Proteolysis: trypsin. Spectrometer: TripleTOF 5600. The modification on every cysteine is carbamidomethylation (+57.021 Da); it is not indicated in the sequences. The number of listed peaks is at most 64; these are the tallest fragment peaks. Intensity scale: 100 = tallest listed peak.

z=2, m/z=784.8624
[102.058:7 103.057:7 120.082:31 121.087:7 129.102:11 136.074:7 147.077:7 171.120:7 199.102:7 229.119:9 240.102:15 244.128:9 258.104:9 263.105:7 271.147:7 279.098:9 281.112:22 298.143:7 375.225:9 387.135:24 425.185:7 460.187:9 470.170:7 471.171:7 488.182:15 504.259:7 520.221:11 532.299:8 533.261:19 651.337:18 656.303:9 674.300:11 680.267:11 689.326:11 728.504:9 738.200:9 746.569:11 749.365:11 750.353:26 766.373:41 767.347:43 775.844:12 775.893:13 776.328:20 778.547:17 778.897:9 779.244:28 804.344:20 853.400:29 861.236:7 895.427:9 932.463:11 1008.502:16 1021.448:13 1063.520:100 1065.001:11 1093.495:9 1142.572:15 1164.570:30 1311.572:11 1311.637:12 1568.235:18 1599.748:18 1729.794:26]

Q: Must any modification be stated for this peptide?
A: Yes, specifically oxidation on M3.

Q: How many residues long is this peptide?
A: Number of residues: 13.

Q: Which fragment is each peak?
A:
120.082,imm(F)
121.087,imm(F) 13C
240.102,b2-H2O
258.104,b2
375.225,y3
387.135,b3-H2O
488.182,b4-H2O
504.259,y4
651.337,y5
656.303,y11 2+
766.373,y6
775.844,precursor-H2O 2+
853.400,y7
1063.520,y9
1164.570,y10
1311.637,y11

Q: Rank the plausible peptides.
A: EQM[+15.9949]TPLSDFEDKL
Reliability: very high, 99%